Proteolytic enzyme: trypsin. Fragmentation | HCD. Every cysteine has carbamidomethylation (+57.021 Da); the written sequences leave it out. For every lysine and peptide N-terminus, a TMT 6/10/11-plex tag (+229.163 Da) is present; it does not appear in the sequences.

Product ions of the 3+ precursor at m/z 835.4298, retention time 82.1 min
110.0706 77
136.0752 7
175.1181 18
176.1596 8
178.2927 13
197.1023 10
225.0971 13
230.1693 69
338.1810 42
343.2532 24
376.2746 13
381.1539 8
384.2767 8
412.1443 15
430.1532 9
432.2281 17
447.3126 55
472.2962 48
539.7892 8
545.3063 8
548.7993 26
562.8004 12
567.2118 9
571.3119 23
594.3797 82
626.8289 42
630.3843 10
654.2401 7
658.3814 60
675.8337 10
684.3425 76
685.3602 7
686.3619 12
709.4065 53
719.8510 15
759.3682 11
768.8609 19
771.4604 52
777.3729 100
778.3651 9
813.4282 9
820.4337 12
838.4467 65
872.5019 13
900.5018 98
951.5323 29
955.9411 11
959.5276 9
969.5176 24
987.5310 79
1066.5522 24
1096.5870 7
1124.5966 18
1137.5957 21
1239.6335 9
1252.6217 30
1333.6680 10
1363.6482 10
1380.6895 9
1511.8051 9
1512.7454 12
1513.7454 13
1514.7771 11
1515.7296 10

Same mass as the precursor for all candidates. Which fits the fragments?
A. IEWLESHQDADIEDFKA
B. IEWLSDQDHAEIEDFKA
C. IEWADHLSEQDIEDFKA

A
Match counts for b and y ions: 22 for A, 11 for B and 12 for C.

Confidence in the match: confident
Peak labels: Imm-H (110.0706), internal-SH-CO (197.1023), internal-SH (225.0971), intact tag (230.1693), b1 (343.2532), internal-HQD (381.1539), internal-QDAD (430.1532), y2 (447.3126), b2 (472.2962), b7 2+ (562.8004), y3 (594.3797), b8 2+ (626.8289), a3 (630.3843), b3 (658.3814), b9-NH3 2+ (675.8337), b9 2+ (684.3425), y4 (709.4065), y11 2+ (759.3682), b11-NH3 2+ (768.8609), b4 (771.4604), b11 2+ (777.3729), y5-H2O (820.4337), y5 (838.4467), a5 (872.5019), b5 (900.5018), y6 (951.5323), b14 2+ (955.9411), b6-H2O (969.5176), b6 (987.5310), y7 (1066.5522), b7 (1124.5966), y8 (1137.5957), y9 (1252.6217), y10-NH3 (1363.6482), y10 (1380.6895)